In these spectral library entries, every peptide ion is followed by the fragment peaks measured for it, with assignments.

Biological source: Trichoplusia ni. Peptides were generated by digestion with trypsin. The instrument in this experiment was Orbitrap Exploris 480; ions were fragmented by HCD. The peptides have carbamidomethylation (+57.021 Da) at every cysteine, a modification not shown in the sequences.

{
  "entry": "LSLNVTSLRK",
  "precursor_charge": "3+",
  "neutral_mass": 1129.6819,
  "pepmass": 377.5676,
  "ms2": [[125.107,4],[147.112,5,"y1"],[155.118,5],[173.128,100,"a2"],[183.113,8,"b2-H2O"],[186.123,24,"int NV-CO"],[200.139,4,"y3-NH3++"],[201.123,37,"b2"],[211.108,4],[214.118,7,"int NV"],[223.108,5],[228.134,19,"int LN"],[302.692,4,"y5++"],[315.166,22,"int SLN"],[321.174,8],[357.220,4],[375.234,10],[386.240,4],[400.735,4,"y7-NH3++"],[409.248,13,"y7++"],[414.234,4,"int SLNV"],[416.297,6,"y3"],[465.790,7,"y8++"],[476.282,16],[501.276,4],[503.330,36,"y4"],[509.306,10,"y9++"],[544.287,5],[558.299,8],[575.350,5],[586.368,4,"y5-H2O"],[587.349,4,"y5-NH3"],[604.377,93,"y5"],[641.335,13],[689.394,9],[703.446,39,"y6"],[713.432,4],[800.462,15,"y7-NH3"],[817.489,57,"y7"],[828.458,7]]
}
Confidence: 99%

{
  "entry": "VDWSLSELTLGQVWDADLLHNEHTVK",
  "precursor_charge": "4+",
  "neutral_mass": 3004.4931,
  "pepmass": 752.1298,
  "ms2": [[129.102,12,"y1-H2O"],[130.065,16],[147.113,12,"y1"],[159.092,88,"imm W"],[169.097,11],[186.087,41,"int GQ"],[187.108,21,"a2"],[187.144,18,"int LT-CO"],[215.103,26,"b2"],[215.138,15,"int LT"],[246.181,12,"y2"],[274.118,14,"int WS"],[285.155,13,"int GQV"],[299.170,13,"int LGQ"],[302.115,12,"int DW"],[347.229,14,"y3"],[484.287,13,"y4"],[638.836,17,"y11++"],[696.348,35,"y12++"],[727.373,24,"y6"],[780.881,19,"y13-NH3++"],[789.389,100,"y13++"],[817.372,14,"b7"],[838.923,41,"y14++"],[864.431,45,"y7"],[894.443,17,"y15-NH3++"],[922.452,16,"y16-H2O++"],[922.950,25,"y16-NH3++"],[931.462,63,"y16++"],[977.516,24,"y8"],[978.504,15],[979.491,15,"y17-NH3++"],[988.004,18,"y17++"],[1013.495,18,"b9-H2O"],[1038.528,12,"y18++"],[1090.602,15,"y9"],[1205.627,14,"y10"],[1276.665,18,"y11"],[1391.691,20,"y12"],[1577.771,24,"y13"]]
}
Confidence: 99%

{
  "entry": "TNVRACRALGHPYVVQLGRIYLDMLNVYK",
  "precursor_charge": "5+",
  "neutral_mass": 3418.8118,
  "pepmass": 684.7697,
  "ms2": [[129.102,7,"y1-H2O"],[130.086,5,"y1-NH3"],[136.076,14,"imm Y"],[147.113,11,"y1"],[233.128,14,"int PY-CO"],[261.123,10,"int PY"],[310.176,15,"y2"],[360.191,4,"int PYV"],[412.884,5,"b11+++"],[490.257,47],[499.590,11,"b13+++"],[523.282,9,"y4"],[532.612,9,"b14+++"],[532.946,12,"b14+++ isotope"],[550.292,5,"b10++"],[596.825,5],[604.824,23],[608.320,5,"b16+++"],[618.822,100,"b11++"],[664.363,6],[664.611,5],[728.734,9,"y18+++"],[742.902,7,"y12++"],[748.879,7,"b13++"],[767.415,5,"y6"],[798.413,6,"b14++"],[799.441,9,"y13++"],[799.946,10,"y13++ isotope"],[863.471,18,"y14++"],[885.145,12,"b23+++"],[885.477,22,"b23+++ isotope"],[913.005,20,"y15++"],[928.825,6,"b24+++"],[929.157,19,"b24+++ isotope"],[962.541,18,"y16++"],[963.041,27,"y16++ isotope"],[966.850,9],[1004.534,7,"b26+++"],[1004.866,17,"b26+++ isotope"],[1044.070,8,"y17++"]]
}
Confidence: 99%